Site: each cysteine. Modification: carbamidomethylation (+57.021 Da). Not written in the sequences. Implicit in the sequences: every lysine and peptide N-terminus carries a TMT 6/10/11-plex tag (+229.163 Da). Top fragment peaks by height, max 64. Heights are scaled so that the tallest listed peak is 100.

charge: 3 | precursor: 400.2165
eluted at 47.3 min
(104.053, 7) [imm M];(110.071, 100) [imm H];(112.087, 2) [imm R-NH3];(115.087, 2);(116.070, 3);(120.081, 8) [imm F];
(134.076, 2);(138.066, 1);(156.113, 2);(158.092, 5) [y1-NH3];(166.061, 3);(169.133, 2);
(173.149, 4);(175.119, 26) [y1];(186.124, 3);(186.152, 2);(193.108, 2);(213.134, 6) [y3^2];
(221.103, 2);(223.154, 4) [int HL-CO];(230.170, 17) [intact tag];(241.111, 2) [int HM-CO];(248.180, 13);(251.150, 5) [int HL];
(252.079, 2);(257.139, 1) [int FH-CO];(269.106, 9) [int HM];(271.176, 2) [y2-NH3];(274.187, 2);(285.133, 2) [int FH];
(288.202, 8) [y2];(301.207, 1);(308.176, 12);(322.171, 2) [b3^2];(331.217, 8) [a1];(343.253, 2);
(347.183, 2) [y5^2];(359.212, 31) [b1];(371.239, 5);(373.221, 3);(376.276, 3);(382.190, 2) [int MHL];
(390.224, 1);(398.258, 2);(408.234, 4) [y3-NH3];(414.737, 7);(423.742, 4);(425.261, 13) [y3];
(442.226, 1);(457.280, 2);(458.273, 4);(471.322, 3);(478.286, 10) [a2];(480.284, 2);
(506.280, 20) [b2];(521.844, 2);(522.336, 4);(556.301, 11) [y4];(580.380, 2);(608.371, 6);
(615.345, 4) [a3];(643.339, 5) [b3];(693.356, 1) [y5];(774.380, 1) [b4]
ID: EFHMHLR
Match confidence: very high, 99%
Modifications: only the fixed ones | Mass error: -0.3 ppm | Matched intensity: 75% | Backbone bonds with an ion: 6 of 6 | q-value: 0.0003 | Observed mass: 1197.628 Da

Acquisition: The sample is from Bos taurus. Experimental condition: strain: Holstein; material: blood plasma. Protein cleavage by trypsin. Note that the instrument was Q Exactive Plus.